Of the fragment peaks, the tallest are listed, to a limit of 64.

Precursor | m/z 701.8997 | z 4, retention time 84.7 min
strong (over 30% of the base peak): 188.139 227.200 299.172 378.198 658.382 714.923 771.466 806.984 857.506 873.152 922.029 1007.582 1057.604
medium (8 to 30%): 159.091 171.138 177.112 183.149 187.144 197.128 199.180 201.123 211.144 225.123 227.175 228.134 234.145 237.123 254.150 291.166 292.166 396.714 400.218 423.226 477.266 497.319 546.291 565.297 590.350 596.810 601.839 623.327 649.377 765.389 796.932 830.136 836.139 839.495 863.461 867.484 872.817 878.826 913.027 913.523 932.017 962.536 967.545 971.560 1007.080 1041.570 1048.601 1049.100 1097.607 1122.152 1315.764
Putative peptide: [+57.0215]-LQTYKTAVETAILLLRIDDIVSGSK
Confidence: leaning
Neutral mass: 2803.570 Da
Ions assigned: 234.145 y2 +SK; 291.166 y3 +G; 378.198 y4 +S; 477.266 y5 +V; 590.350 y6 +I; 601.839 y11^2; 1315.764 y12 +L; 658.382 y12^2; 714.923 y13^2 +L; 771.466 y14^2 +I; 806.984 y15^2 +A; 857.506 y16^2 +T; 922.029 y17^2 +E; 971.560 y18^2 +V; 1007.080 y19^2 +A; 1057.604 y20^2 +T; 836.139 y23^3 +TYK; 878.826 y24^3 +Q; 299.172 b2 +[+57.0215]-LQ; 400.218 b3 +T; 396.714 b6^2 +YKT; 863.461 b7 +A; 962.536 b8 +V; 546.291 b9^2 +E; 596.810 b10^2 +T; 649.377 y12-H2O^2; 913.027 y17-H2O^2; 913.523 y17-NH3^2; 1048.601 y20-H2O^2; 1049.100 y20-NH3^2; 423.226 b7-H2O^2; 623.327 b11-H2O^2; 199.180 internal IL-CO; 227.175 internal IL; 292.166 internal YK; 1007.582 y19^2 13C

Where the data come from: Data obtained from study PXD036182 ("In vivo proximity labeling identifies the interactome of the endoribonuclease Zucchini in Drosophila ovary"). Species of origin: Drosophila melanogaster. Recorded for this sample: material: ovary; genotype: transgenic Zucchini-TurboID; treatment: bait: Zucchini-TurboID; extract: streptavidin-enriched biotinylated peptides. The sample was digested using trypsin. Measured on Orbitrap Eclipse (HCD).